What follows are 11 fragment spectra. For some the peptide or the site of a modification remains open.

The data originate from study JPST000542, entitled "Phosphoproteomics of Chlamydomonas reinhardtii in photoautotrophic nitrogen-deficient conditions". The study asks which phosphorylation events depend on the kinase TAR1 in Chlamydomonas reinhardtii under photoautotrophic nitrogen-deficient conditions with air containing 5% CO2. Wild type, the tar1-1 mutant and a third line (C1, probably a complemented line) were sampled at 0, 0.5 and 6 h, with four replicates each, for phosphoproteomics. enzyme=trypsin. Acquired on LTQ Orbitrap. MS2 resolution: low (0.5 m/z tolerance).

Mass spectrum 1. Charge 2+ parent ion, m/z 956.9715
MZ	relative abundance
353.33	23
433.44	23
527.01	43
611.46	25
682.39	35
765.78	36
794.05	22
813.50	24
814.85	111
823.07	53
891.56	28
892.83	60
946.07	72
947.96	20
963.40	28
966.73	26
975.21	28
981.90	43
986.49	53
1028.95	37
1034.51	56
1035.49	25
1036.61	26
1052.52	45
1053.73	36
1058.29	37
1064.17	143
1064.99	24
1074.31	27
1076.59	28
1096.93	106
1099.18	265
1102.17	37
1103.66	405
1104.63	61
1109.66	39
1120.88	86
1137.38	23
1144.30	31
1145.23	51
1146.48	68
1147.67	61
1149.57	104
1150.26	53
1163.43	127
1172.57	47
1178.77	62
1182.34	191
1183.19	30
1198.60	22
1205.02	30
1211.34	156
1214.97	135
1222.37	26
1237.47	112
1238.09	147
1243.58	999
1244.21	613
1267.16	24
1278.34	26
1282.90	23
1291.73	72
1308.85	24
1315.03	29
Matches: unknown
Precursor neutral mass: 1911.928 Da

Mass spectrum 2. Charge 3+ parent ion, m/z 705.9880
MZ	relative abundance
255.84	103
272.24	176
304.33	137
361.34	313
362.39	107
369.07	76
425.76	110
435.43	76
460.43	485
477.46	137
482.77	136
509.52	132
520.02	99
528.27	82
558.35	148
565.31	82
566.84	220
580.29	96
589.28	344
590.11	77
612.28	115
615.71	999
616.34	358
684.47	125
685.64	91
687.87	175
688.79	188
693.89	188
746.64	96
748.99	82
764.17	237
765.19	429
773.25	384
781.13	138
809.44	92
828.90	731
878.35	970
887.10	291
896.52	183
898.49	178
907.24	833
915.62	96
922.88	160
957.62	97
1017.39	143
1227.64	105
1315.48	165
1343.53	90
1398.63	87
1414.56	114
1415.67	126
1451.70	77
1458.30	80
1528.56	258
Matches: no peptide assigned
Precursor neutral mass: 2114.942 Da

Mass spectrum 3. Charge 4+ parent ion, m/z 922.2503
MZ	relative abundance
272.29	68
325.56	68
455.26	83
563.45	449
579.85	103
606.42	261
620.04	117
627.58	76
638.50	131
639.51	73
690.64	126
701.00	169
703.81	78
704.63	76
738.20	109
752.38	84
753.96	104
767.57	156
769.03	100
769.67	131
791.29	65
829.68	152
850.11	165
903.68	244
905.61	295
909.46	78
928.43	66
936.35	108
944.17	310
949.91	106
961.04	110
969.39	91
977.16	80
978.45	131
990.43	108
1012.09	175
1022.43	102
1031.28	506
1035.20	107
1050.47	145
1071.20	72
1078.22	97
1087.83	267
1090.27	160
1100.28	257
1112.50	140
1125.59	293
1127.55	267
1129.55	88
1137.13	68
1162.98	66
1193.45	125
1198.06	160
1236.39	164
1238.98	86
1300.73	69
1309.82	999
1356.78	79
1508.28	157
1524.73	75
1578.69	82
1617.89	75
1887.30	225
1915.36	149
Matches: unknown
Precursor neutral mass: 3684.972 Da

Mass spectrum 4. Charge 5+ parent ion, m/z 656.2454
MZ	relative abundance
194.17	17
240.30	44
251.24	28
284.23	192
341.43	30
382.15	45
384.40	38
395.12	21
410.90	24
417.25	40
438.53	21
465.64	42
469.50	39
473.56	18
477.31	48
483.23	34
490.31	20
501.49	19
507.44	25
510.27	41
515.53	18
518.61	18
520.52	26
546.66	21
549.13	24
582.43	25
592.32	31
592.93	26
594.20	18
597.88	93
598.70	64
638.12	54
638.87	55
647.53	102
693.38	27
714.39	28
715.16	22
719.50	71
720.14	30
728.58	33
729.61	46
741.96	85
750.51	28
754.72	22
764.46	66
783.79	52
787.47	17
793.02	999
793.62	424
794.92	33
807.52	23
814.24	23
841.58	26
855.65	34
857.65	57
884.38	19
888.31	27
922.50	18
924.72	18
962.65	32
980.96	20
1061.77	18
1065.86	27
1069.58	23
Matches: not identified
Precursor neutral mass: 3276.191 Da

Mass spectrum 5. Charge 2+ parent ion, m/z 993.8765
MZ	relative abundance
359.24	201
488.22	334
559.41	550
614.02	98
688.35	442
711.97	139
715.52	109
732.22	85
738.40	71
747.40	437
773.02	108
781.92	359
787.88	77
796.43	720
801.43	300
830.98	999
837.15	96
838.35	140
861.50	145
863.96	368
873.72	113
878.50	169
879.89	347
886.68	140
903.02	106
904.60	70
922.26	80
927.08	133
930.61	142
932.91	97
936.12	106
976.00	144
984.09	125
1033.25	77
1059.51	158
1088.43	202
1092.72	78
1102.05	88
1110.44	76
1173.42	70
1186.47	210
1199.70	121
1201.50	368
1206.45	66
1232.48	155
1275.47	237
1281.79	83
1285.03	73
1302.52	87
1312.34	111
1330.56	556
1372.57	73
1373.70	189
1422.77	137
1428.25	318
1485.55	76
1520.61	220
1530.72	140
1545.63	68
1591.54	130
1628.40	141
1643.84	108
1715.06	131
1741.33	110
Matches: none found
Precursor neutral mass: 1985.738 Da

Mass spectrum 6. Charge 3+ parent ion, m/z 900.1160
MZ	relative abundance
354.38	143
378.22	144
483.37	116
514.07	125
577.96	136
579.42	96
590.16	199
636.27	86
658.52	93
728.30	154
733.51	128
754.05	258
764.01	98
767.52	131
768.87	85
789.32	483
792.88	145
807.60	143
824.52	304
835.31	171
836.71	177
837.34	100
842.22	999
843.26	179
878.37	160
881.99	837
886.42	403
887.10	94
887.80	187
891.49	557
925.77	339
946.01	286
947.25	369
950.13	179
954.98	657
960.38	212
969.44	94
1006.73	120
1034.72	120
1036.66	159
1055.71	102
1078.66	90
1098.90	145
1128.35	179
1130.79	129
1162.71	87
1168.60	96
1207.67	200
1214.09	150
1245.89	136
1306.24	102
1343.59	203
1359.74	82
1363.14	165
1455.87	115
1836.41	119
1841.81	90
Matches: unknown
Precursor neutral mass: 2697.326 Da

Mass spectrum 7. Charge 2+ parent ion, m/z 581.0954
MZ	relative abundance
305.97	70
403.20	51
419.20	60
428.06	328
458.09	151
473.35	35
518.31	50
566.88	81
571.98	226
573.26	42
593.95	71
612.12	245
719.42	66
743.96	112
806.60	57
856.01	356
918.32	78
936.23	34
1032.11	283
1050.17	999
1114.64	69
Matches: no peptide assigned
Precursor neutral mass: 1160.176 Da

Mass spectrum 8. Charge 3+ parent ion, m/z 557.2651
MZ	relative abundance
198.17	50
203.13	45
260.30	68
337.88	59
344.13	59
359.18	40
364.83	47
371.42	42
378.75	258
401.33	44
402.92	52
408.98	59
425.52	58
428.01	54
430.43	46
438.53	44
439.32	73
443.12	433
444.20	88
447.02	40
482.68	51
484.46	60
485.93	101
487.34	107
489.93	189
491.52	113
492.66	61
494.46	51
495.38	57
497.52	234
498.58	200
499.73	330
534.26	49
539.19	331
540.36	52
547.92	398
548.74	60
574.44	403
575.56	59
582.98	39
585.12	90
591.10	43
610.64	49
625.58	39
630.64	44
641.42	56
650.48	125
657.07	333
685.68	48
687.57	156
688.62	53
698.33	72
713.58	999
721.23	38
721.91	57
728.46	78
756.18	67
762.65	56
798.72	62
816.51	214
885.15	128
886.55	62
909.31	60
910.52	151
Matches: no peptide assigned
Precursor neutral mass: 1668.773 Da

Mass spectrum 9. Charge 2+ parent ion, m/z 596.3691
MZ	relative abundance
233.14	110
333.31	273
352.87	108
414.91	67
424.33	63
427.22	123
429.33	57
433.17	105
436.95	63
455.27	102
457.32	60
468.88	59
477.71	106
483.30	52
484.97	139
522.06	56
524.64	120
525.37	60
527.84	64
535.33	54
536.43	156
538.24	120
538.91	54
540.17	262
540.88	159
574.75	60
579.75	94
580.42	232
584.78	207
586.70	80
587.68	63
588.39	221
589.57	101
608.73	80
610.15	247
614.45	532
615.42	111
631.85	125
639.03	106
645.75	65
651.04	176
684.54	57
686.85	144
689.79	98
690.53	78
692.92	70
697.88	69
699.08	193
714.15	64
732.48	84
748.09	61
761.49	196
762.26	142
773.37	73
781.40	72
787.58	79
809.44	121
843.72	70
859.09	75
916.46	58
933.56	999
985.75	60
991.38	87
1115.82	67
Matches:
* ALAAQVPPIRR: low
Precursor neutral mass: 1190.724 Da
Peak identities: y3-NH3+ or a5+ = 427.22; b5+ = 455.27; y8++ = 468.88; b6-H2O+ = 536.43

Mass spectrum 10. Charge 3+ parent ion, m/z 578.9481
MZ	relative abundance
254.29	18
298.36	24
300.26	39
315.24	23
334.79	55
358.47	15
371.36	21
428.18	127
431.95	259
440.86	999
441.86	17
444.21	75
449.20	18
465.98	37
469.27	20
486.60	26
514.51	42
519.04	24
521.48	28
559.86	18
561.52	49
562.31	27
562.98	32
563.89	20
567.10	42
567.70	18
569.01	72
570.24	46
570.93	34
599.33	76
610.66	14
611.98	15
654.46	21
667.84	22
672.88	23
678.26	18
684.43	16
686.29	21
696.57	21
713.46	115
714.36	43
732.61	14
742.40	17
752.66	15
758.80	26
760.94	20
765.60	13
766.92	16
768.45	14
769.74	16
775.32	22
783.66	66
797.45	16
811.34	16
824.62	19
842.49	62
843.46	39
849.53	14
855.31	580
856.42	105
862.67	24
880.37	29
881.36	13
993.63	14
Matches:
* RPSY(ph)TGLPPSPGGGGVR: moderate
* RPS(ph)YTGLPPSPGGGGVR: very low
* RPSYT(ph)GLPPSPGGGGVR: very low
Precursor neutral mass: 1733.822 Da
Peak identities (top candidate): b7++ or y5-NH3+ = 428.18; y10-H2O++ = 431.95; y10++ = 440.86; b10++ = 569.01; y7+ = 599.33; y8+ = 686.29; b7+ = 855.31; b7+ isotope = 856.42; y10+ = 880.37; y10+ isotope = 881.36

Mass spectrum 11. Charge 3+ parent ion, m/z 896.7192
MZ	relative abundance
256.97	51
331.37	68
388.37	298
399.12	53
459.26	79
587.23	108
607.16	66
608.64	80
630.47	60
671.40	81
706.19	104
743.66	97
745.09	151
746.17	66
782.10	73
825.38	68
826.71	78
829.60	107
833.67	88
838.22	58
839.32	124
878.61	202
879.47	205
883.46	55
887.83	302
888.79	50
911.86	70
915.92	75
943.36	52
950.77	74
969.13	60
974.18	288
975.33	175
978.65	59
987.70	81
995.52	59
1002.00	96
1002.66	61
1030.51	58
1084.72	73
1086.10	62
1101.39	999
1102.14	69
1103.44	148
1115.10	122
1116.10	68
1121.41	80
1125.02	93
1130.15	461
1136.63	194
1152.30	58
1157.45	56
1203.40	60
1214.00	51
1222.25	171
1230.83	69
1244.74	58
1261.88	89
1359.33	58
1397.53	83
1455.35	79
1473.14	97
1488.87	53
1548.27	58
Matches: unidentified
Precursor neutral mass: 2687.136 Da